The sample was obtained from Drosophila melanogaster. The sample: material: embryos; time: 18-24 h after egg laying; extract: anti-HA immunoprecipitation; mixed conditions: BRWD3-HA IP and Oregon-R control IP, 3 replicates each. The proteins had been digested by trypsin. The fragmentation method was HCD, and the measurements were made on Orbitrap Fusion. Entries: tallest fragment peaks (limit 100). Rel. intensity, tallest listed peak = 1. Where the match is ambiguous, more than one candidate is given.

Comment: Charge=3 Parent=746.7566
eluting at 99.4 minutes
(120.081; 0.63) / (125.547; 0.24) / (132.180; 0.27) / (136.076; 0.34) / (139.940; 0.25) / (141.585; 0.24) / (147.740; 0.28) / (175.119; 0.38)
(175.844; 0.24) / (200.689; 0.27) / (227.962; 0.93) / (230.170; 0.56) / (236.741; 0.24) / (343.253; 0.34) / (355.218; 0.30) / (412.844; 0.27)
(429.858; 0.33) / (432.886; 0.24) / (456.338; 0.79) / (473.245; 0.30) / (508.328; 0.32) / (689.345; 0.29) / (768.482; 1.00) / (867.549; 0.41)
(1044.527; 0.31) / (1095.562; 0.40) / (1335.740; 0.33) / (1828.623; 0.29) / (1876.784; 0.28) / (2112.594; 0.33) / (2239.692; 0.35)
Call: (tmt)-ILPSQVLDVTDIIENSPR
Est. probability: 0.90
Other possibilities: -
Calculated mass: 2237.2470 Da
Mass error: +0.4 ppm
Matched intensity: 35%
Backbone bonds with an ion: 7 of 17
Protein: ubiquitinyl hydrolase 1 (CYLD, Q8SYF0)
Observed mass: 2237.248 Da
Residues whose order the peaks leave open: P3-Q5, L7-V9, T10-E14, N15-P17
Interpreted peaks:
768.48 b5
456.34 b2
230.17 intact tag
867.55 b6
175.12 y1
343.25 b1
1044.53 y9
473.25 y4